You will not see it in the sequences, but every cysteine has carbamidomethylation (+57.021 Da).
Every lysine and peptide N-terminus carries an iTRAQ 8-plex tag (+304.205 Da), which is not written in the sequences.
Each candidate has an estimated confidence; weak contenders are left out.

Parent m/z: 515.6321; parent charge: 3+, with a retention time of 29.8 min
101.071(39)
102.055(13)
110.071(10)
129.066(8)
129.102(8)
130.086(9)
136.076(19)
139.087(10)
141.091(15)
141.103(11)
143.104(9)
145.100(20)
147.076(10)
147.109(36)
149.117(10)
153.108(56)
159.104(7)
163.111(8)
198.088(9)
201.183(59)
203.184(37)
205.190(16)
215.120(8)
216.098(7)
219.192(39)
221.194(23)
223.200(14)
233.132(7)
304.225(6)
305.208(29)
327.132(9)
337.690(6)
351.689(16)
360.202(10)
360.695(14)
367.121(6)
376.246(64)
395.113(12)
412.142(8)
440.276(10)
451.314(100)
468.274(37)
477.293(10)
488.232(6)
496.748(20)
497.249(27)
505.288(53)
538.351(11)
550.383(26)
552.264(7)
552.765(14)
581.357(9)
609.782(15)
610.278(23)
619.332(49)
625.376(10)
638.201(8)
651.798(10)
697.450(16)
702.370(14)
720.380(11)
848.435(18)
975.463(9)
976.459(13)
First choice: AENTQFVK
Assignment confidence: almost certain, 99%
Other possibilities: n/a
Modifications: only the fixed ones
Formula: C55[13C]14H113N17[15N]2O20
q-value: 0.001
Peak assignments: y1+ (451.31) | y2+ (550.38) | y3+ (697.45) | b1+ (376.25) | b2+ (505.29) | b3+ (619.33) | b4+ (720.38) | b5+ (848.44) | b4-H2O+ (702.37) | a2+ (477.29) | Q immonium (101.07) | E immonium (102.06) | whole tag (305.21)

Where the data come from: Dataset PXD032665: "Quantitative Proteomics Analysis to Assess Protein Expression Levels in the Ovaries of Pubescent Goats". The specimen is from Capra hircus. Conditions of this sample: strain: Anhui white goat; material: ovary; itraq mix: prepubertal and pubertal ovaries. Proteolytic enzyme: trypsin. Data were collected on Q Exactive HF.